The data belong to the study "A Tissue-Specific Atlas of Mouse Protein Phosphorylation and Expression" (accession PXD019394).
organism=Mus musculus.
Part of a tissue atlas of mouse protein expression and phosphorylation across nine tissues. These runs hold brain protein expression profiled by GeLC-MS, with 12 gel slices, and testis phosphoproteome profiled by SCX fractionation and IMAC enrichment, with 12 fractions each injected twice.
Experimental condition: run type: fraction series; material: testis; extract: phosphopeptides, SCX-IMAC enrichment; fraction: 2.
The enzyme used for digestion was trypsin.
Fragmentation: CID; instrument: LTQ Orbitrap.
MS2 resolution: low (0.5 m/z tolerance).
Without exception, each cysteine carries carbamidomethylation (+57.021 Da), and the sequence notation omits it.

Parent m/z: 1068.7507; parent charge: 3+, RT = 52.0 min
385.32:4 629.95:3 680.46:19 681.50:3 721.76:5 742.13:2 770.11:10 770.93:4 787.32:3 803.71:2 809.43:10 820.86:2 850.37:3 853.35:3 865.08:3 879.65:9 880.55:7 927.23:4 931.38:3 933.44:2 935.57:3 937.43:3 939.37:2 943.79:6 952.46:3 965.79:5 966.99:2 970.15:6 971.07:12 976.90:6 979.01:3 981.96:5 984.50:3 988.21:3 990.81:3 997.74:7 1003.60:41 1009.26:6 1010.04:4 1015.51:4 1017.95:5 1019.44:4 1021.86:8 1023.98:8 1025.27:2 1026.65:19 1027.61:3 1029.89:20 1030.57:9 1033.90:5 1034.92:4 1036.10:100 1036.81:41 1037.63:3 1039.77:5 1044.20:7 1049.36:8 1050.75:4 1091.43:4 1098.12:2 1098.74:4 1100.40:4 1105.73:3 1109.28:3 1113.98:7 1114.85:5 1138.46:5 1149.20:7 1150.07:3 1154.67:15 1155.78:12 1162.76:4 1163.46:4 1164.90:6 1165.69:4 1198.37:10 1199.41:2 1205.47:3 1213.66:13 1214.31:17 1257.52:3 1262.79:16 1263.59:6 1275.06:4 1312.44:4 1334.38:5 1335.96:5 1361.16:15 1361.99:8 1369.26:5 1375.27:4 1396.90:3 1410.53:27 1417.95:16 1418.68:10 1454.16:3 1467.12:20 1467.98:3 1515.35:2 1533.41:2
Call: RNPWS(ph)DDES(ph)KS(ph)ES(ph)DLEEAEPVVIPR, 85% or anything else, 15%
Modifications: phosphorylation on S5, phosphorylation on S9, phosphorylation on S11 and phosphorylation on S13 | Share of listed intensity explained: 30% | Backbone bonds with an ion: 4 of 24 | Protein match: DNA topoisomerase 2-beta (Top2b, Q64511) | Organism: Mus musculus
Annotation:
| m/z | ion |
|---|---|
| 1036.10 | p-H3PO4³⁺ |
| 680.46 | y(6) |
| 1214.31 | b(19)-H3PO4²⁺ |
| 1262.79 | b(19)²⁺ or b(20)-H3PO4²⁺ |
| 1417.95 | b(23)-H3PO4²⁺ |
| 1361.16 | b(21)²⁺ |
| 1198.37 | b(18)²⁺ |
| 809.43 | y(7) |
| 1049.36 | b(16)-H3PO4²⁺ |
| 1113.98 | b(17)-H3PO4²⁺ |
| 385.32 | y(3) |
| 787.32 | b(12)-H3PO4²⁺ |
| 681.50 | y(6) isotope |
| 853.35 | b(7)-H3PO4 |